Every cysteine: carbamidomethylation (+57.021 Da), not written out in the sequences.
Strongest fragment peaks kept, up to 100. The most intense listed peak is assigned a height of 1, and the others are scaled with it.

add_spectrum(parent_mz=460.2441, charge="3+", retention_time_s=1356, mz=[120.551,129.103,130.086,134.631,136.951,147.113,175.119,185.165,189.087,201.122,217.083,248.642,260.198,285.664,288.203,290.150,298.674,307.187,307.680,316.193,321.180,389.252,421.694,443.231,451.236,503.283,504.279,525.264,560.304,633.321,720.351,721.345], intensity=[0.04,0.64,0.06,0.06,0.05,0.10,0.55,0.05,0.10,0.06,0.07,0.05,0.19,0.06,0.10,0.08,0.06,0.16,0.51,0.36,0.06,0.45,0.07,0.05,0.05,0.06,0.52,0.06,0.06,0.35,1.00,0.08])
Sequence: KSKDTVSEDTIR, probability 99%
Elemental formula: C56H99N17O23
Share of listed intensity explained: 53%
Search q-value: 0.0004
Organism: Homo sapiens
Precursor neutral mass: 1377.710 Da
Order not fixed by the main ion series: K1-T5
Fragment ions: y6 720.351, y1 175.119, y4 504.279, y3 389.252, y5 633.321, y2 288.203, internal DT-CO 189.087, internal DT 217.083, internal TV 201.122, b5 560.304

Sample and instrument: Derived from Homo sapiens. The sample: run type: fraction series; material: kidney cortex biopsy, pooled; fraction: gel slice 20. Cleaved with trypsin. For these measurements the instrument was Q Exactive HF.